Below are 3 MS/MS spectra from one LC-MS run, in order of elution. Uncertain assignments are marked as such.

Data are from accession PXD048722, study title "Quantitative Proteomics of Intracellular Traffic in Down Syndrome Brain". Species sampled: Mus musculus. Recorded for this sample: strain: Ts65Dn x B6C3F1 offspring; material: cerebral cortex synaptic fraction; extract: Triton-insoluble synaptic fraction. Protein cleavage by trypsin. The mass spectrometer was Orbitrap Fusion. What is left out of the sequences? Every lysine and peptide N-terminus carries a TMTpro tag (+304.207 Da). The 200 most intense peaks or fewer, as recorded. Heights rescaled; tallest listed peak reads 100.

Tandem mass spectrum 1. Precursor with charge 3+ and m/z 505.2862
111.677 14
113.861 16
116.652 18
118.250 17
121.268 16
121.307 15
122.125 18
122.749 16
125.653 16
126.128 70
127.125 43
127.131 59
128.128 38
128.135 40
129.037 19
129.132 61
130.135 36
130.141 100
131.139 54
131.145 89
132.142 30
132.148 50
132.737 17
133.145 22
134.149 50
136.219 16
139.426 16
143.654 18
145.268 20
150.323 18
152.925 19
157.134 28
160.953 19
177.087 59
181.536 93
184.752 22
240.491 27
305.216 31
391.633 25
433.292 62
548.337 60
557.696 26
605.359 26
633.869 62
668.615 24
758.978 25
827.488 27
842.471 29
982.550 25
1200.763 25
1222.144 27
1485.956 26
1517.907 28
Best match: QKTENGASA
Probability correct: 0.80
Fragment assignments: [(126.13, "reporter ion"), (127.13, "reporter ion"), (127.13, "reporter ion"), (128.13, "reporter ion"), (128.14, "reporter ion"), (129.13, "reporter ion"), (130.14, "reporter ion"), (130.14, "reporter ion"), (131.14, "reporter ion"), (131.15, "reporter ion"), (132.14, "reporter ion"), (132.15, "reporter ion"), (133.15, "reporter ion"), (134.15, "reporter ion"), (177.09, "y2"), (305.22, "intact tag"), (433.29, "b2++"), (548.34, "b4++"), (605.36, "b5++"), (633.87, "b6++")]

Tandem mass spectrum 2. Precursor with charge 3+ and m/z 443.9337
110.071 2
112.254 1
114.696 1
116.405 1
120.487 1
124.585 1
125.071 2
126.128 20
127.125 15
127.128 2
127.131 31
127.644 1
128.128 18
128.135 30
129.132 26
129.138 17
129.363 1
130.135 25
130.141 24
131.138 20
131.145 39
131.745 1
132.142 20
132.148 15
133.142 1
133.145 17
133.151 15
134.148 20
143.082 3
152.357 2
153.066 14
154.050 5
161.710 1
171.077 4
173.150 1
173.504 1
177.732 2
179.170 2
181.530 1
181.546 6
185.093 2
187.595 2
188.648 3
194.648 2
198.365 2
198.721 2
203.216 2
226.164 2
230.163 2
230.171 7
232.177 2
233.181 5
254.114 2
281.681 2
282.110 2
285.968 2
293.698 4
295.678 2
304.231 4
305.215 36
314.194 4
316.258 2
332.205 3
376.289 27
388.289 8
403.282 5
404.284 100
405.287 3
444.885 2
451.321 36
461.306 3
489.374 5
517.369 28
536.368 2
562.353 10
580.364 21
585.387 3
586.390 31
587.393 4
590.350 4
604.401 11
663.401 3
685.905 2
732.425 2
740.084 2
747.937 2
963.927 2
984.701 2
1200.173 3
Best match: no peptide assigned

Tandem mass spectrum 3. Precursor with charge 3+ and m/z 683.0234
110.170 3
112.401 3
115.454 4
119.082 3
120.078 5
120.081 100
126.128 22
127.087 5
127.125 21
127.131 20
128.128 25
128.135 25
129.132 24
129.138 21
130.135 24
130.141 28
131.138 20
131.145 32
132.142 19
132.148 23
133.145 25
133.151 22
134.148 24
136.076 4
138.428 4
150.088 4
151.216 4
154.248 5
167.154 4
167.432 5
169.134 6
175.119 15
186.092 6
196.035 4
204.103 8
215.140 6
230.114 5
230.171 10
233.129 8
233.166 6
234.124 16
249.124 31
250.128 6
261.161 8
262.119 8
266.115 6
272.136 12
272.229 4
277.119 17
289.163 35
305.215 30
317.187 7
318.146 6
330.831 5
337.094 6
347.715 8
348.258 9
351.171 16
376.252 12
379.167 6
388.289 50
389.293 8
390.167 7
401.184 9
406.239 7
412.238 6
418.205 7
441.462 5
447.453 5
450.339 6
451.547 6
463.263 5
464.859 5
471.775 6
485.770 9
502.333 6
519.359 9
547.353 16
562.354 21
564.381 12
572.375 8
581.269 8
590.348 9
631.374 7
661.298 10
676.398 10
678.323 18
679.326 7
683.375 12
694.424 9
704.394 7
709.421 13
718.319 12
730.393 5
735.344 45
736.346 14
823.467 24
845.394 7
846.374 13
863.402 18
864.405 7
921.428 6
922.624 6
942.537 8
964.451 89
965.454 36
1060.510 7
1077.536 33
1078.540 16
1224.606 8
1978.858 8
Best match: unidentified